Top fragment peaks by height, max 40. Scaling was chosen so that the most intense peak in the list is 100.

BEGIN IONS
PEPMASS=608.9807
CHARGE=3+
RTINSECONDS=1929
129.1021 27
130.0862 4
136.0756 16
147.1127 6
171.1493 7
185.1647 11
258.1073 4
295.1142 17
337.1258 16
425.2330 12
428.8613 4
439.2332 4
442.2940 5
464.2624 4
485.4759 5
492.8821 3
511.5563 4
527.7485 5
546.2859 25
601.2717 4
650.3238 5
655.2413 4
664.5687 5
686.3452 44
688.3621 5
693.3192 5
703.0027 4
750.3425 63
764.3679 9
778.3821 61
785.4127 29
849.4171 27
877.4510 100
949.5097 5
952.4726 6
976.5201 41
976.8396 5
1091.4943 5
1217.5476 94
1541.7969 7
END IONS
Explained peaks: y1-H2O 129.1021, y1-NH3 130.0862, y1 147.1127, a2 185.1647, int EGA 258.1073, b10^2 439.2332, b5 464.2624, y5 546.2859, b7 650.3238, y7-CH4SO 686.3452, y6 693.3192, y7 750.3425, b9 778.3821, y8-CH4SO 785.4127, y8 849.4171, b10 877.4510, b11 976.5201
Candidates, best first:
1. LVGGHEGAGVVVGM[Oxidation]GENVK [99%]
PTMs: oxidation on M14
Molecular formula: C77H129N23O26S
Calculated monoisotopic mass: 1823.9200 Da
Mass error: +0.2 ppm
Matched intensity: 65%
Cleavages seen: 9 of 18
Protein: Alcohol dehydrogenase 1 (ADH1, P00330)
Protein's organism: Saccharomyces cerevisiae
Measured neutral mass: 1823.920 Da
Stretches of unproven order: L1-H5, E6-G7, A8-G9, G15-V18

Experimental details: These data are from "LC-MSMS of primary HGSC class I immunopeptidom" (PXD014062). In terms of species, the sample is from Homo sapiens. Sample details: material: ovarian tumor tissue; clinical group: high-grade serous ovarian carcinoma; extract: MHC class I immunoprecipitated peptides (W6/32). Digestion protocol: none (no protease). The peptides were measured on Q Exactive HF.